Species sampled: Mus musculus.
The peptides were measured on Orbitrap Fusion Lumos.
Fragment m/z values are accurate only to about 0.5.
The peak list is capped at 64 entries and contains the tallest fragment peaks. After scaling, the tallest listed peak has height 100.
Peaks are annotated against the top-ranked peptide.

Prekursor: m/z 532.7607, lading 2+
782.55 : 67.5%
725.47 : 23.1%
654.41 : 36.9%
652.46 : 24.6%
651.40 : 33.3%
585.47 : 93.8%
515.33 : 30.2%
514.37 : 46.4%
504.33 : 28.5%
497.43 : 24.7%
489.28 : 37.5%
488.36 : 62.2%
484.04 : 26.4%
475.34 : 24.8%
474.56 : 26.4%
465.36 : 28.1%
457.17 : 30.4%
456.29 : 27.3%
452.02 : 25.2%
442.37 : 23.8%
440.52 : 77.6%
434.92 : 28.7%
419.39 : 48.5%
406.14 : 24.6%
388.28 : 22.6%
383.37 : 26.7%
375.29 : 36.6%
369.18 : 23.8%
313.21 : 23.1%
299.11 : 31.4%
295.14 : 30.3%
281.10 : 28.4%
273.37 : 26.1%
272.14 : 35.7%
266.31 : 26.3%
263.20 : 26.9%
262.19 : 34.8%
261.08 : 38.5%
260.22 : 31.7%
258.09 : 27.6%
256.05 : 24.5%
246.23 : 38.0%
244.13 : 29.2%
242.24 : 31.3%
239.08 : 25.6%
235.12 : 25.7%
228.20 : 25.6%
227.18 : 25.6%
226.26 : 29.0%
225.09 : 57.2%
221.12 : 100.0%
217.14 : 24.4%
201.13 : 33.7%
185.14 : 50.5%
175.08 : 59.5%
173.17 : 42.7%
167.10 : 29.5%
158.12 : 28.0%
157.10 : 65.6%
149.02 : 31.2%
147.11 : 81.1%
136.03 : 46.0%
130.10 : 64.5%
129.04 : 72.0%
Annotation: 175.08 y1 +R | 262.19 y2 +S | 375.29 y3 +L | 488.36 y4 +L | 585.47 y5 +P | 185.14 b2 +SP | 242.24 b3 +G | 313.21 b4 +A | 244.13 y2-H2O | 654.41 y6-H3PO4 | 725.47 y7-H3PO4 | 782.55 y8-H3PO4 | 167.10 b2-H2O | 295.14 b4-H2O | 157.10 a2 or y1-H2O | 484.04 parent-H3PO4(2+)
Likeliest peptide: SPGAS(+79.97)PLLSR
Conf.: 0.99
Other candidates: n/a
Modifications: phosphorylation on S5 | Elemental formula: C42H74N13O17P | Error: +0.5 ppm | Explained intensity: 29% | Protein match: La-related protein 6 (Larp6, Q8BN59) | Protein's organism: Mus musculus | Neutral mass: 1063.507 Da | Residues the ladder does not order: S1-P2